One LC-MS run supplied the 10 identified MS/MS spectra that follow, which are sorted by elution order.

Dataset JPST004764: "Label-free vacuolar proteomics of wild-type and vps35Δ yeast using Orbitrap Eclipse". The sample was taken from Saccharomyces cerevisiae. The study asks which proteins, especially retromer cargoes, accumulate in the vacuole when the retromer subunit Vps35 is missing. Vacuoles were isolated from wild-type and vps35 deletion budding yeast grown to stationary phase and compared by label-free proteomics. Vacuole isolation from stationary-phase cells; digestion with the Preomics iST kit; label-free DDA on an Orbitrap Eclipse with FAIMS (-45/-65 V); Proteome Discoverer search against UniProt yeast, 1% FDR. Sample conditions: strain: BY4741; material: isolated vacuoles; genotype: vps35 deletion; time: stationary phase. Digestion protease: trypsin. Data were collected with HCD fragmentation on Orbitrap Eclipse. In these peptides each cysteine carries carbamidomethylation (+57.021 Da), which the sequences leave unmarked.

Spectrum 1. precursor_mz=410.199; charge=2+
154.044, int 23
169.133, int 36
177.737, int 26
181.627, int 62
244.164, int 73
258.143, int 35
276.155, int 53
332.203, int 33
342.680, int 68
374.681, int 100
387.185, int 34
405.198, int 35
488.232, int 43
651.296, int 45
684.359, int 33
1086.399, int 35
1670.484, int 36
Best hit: APVM[Oxidation]EEK [0.99]
Bond coverage: 4 of 6
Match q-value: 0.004
Taxon: Saccharomyces cerevisiae
Measured neutral mass: 818.383 Da
Order taken from the database: V3-M4, E6-K7
Peak labels:
m/z 374.68: y6^2
m/z 342.68: y6-64^2
m/z 276.16: y2
m/z 651.30: y5
m/z 488.23: y4-64
m/z 258.14: y2-18
m/z 405.20: y3
m/z 387.19: y3-18
m/z 684.36: y6-64

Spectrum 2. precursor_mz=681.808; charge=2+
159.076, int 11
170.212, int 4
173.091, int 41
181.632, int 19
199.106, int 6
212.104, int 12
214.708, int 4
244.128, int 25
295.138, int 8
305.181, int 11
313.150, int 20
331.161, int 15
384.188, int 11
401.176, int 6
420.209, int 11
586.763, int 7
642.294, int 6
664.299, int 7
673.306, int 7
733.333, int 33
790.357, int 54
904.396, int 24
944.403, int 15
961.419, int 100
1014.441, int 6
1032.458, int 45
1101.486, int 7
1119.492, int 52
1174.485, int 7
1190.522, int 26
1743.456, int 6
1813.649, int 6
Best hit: TAASAGNGPTDDGTK [0.99]
Bond coverage: 9 of 14
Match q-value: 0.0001
Taxon: Saccharomyces cerevisiae
Measured neutral mass: 1361.601 Da
Order taken from the database: T1-A2, P9-D11, G13-K15
Peak labels:
m/z 961.42: y10
m/z 790.36: y8
m/z 1119.49: y12
m/z 1032.46: y11
m/z 173.09: b2
m/z 733.33: y7
m/z 1190.52: y13
m/z 244.13: b3
m/z 904.40: y9
m/z 313.15: b4-18
m/z 944.40: y10-17
m/z 331.16: b4
m/z 384.19: b5-18
m/z 420.21: y4
m/z 159.08: internal-AS
m/z 305.18: y3
m/z 586.76: y13-18^2
m/z 1101.49: y12-18
m/z 1014.44: y11-18
m/z 199.11: internal-PT

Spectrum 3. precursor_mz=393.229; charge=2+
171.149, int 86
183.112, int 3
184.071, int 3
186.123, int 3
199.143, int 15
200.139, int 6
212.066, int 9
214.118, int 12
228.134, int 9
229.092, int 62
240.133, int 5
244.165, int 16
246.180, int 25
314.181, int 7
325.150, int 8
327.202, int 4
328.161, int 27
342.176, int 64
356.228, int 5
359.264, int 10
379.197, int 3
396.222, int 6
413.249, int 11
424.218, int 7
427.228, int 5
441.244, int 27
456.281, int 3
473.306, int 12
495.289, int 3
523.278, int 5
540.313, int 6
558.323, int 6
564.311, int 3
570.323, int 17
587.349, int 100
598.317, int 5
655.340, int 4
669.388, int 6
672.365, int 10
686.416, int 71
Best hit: LNVNTPK [0.90]
Bond coverage: 5 of 6
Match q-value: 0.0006
Taxon: Saccharomyces cerevisiae
Measured neutral mass: 784.443 Da
Order taken from the database: P6-K7
Peak labels:
m/z 441.24: b4
m/z 244.17: y2
m/z 413.25: a4
m/z 672.37: y6
m/z 228.13: b2
m/z 424.22: b4-17
m/z 558.32: y5
m/z 540.31: y5-18
m/z 200.14: a2
m/z 655.34: y6-17
m/z 327.20: b3
Further peaks fit a co-eluting peptide: VVNNIVK, 2+, precursor 393.25. Ions: b2 199.14, y2 246.18, y3 359.26, b4 427.23, y4 473.31, y5 587.35, y6 686.42

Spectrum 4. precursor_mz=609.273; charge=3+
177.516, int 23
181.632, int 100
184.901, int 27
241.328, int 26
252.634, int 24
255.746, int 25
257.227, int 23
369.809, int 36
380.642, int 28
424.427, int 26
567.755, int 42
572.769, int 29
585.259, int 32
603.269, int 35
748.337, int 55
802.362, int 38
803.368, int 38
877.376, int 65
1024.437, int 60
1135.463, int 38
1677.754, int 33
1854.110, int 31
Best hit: NKDGSTAQFEEDEEVK [0.90]
Bond coverage: 5 of 15
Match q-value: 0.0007
Taxon: Saccharomyces cerevisiae
Measured neutral mass: 1824.797 Da
Order taken from the database: N1-T6, A7-Q8, E11-D12, E13-K16
Peak labels:
m/z 877.38: y7
m/z 1024.44: y8
m/z 748.34: y6
m/z 803.37: b8 13C
m/z 1135.46: y9-17
m/z 802.36: b8
m/z 603.27: b6
m/z 585.26: b6-18
m/z 252.63: y4^2

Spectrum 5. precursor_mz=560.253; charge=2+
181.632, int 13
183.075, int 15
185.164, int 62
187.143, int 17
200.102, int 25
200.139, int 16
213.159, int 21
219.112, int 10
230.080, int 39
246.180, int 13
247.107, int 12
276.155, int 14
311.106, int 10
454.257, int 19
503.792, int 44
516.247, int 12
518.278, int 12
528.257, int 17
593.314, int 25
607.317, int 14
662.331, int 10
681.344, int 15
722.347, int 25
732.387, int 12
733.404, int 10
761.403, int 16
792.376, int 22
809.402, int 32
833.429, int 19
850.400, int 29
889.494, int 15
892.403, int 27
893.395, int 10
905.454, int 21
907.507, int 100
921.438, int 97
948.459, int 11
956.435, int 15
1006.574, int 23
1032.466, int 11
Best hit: YM[Oxidation]QYLEEK [0.90]
Bond coverage: 5 of 7
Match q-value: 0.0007
Taxon: Saccharomyces cerevisiae
Measured neutral mass: 1118.491 Da
Order taken from the database: L5-E6, E7-K8
Peak labels:
m/z 809.40: y6
m/z 792.38: y6-17
m/z 528.26: prec-64^2
m/z 956.44: y7
m/z 681.34: y5
m/z 276.16: y2
m/z 518.28: y4
m/z 247.11: b2-64
m/z 311.11: b2

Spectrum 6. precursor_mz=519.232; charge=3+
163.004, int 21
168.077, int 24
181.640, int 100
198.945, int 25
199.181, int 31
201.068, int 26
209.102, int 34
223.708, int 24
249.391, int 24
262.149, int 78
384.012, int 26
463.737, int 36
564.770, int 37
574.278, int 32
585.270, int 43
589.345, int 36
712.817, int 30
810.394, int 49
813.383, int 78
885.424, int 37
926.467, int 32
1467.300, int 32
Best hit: MDYGYIDIHADSR [0.90]
Bond coverage: 5 of 12
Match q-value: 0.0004
Taxon: Saccharomyces cerevisiae
Measured neutral mass: 1554.674 Da
Order taken from the database: D2-Y5, D7-I8, H9-D11, S12-R13
Peak labels:
m/z 813.38: y7
m/z 262.15: y2
m/z 585.27: y5
m/z 564.77: y10-18^2
m/z 463.74: y8^2
m/z 926.47: y8
m/z 712.82: y12^2

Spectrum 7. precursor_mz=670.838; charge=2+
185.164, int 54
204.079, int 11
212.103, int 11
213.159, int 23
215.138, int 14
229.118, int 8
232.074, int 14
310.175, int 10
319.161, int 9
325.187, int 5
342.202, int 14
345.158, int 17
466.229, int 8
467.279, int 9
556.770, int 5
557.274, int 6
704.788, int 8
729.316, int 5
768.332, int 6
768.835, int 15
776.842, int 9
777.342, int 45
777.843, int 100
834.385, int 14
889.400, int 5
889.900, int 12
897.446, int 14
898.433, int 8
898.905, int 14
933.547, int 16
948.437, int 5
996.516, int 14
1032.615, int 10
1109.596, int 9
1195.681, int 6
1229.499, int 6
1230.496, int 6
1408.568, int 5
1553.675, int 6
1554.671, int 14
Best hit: CALVNTIQMYK [0.90]
Bond coverage: 4 of 10
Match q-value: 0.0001
Taxon: Saccharomyces cerevisiae
Measured neutral mass: 1339.661 Da
Order taken from the database: C1-A2, N5-M9, Y10-K11
Peak labels:
m/z 345.16: b3
m/z 232.07: b2
m/z 897.45: y7
m/z 996.52: y8
m/z 204.08: a2
m/z 310.18: y2
m/z 1109.60: y9

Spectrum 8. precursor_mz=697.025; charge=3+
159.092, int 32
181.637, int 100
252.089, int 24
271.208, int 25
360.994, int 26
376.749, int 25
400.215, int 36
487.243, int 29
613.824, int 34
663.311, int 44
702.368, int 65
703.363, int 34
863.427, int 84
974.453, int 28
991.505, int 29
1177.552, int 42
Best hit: LSHHQVPIWQSIEIMDR [0.90]
Bond coverage: 5 of 16
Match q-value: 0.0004
Taxon: Saccharomyces cerevisiae
Measured neutral mass: 2088.053 Da
Order taken from the database: L1-V6, W9-Q10, S11-I12, E13-R17
Peak labels:
m/z 863.43: y7
m/z 702.37: b6
m/z 663.31: y5
m/z 1177.55: y9
m/z 400.22: b7^2
m/z 613.82: b10^2
m/z 159.09: imm(W)
m/z 487.24: y8-18^2
m/z 974.45: y8-17

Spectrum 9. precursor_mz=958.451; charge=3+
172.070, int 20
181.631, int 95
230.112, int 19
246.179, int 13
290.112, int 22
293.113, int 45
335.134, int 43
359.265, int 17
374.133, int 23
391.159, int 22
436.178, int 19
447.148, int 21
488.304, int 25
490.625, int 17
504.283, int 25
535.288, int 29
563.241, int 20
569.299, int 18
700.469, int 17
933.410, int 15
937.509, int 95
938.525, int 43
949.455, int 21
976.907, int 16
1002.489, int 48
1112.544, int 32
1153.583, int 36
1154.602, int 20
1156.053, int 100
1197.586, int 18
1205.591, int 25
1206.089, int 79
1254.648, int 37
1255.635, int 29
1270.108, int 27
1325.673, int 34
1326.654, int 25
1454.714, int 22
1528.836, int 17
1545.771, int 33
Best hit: GNYEVSGYGSQSVGDEKDDWIVEIVK [0.90]
Bond coverage: 11 of 25
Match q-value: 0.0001
Taxon: Saccharomyces cerevisiae
Measured neutral mass: 2872.331 Da
Order taken from the database: G1-N2, G7-Y8, G9-V13, G14-W20, I21-V22, V25-K26
Peak labels:
m/z 1156.05: y21^2
m/z 1002.49: y18^2
m/z 335.13: b3
m/z 1545.77: y13
m/z 1112.54: y20^2
m/z 1270.11: y23^2
m/z 488.30: y4
m/z 1205.59: y22^2
m/z 447.15: b4-17
m/z 563.24: b5
m/z 172.07: b2
m/z 436.18: internal-YGSQ
m/z 359.27: y3
m/z 700.47: y6
m/z 246.18: y2

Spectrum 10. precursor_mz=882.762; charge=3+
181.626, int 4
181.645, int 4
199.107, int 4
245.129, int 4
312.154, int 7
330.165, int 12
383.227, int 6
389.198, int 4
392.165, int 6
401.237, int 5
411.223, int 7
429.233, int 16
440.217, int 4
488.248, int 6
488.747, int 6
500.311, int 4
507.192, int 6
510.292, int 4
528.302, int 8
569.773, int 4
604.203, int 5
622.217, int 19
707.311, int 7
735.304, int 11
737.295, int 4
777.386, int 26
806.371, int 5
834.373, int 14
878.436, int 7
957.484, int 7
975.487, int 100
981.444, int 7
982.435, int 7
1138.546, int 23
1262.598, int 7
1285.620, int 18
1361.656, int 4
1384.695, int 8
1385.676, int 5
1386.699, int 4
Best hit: ESLVVPFM[Oxidation]DDIVFYPTPNEVYR [0.90]
Bond coverage: 9 of 21
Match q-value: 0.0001
Taxon: Saccharomyces cerevisiae
Measured neutral mass: 2645.264 Da
Order taken from the database: E1-L3, P6-I11, P17-R22
Peak labels:
m/z 975.49: y8
m/z 777.39: y6
m/z 1138.55: y9
m/z 622.22: internal-PFM[Oxidation]DD
m/z 1285.62: y10
m/z 429.23: b4
m/z 330.17: b3
m/z 735.30: internal-PFM[Oxidation]DDI
m/z 528.30: b5
m/z 1384.70: y11
m/z 878.44: y7
m/z 957.48: y8-18
m/z 312.15: b3-18
m/z 411.22: b4-18
m/z 1262.60: b11
m/z 507.19: internal-PFM[Oxidation]D
m/z 488.75: y8^2 13C
m/z 488.25: y8^2
m/z 392.17: internal-PFM[Oxidation]
m/z 401.24: a4
m/z 199.11: internal-PT
m/z 569.77: y9^2
m/z 1361.66: b12
m/z 500.31: a5
m/z 510.29: b5-18
m/z 389.20: y6^2
m/z 245.13: internal-PF